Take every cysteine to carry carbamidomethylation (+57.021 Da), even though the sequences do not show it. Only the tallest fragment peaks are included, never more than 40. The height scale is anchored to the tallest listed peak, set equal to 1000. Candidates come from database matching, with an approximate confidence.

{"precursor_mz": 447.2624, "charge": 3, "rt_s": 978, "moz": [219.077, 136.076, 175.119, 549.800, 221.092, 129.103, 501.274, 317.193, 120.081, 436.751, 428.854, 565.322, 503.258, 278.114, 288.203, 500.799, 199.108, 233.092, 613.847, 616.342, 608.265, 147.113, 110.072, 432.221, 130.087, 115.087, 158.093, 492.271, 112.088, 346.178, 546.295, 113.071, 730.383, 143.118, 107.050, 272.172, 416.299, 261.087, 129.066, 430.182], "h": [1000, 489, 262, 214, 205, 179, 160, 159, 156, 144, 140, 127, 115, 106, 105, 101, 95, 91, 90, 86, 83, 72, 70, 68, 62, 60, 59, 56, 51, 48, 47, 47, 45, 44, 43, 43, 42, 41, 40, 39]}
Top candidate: LPEGLREELRK
How sure: probable, 90%
Alternatives: none found
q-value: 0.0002; Protein: Multifunctional protein URA2 (URA2, P07259); Organism: Saccharomyces cerevisiae; Order not fixed by the main ion series: G4-E8, L9-R10
Fragment annotation:
- 112.088: immonium R-NH3
- 129.103: y1-H2O
- 130.087: y1-NH3
- 147.113: y1
- 416.299: y3
- 500.799: y8^2
- 565.322: y9^2
- 613.847: y10^2

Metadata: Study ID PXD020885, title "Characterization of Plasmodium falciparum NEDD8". The origin of the sample is Saccharomyces cerevisiae. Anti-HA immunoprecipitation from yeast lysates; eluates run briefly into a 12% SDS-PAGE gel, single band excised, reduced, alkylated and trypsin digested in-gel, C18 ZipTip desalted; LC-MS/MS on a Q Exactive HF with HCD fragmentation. Sample conditions: strain: BY4741; material: anti-HA immunoprecipitate of cell lysate; genotype: rub1 deletion expressing HA-tagged P. falciparum NEDD8; treatment: anti-HA immunoprecipitation; medium: YPD; extract: in-gel tryptic digest. Protease used: trypsin. Data were collected with HCD fragmentation on Q Exactive HF.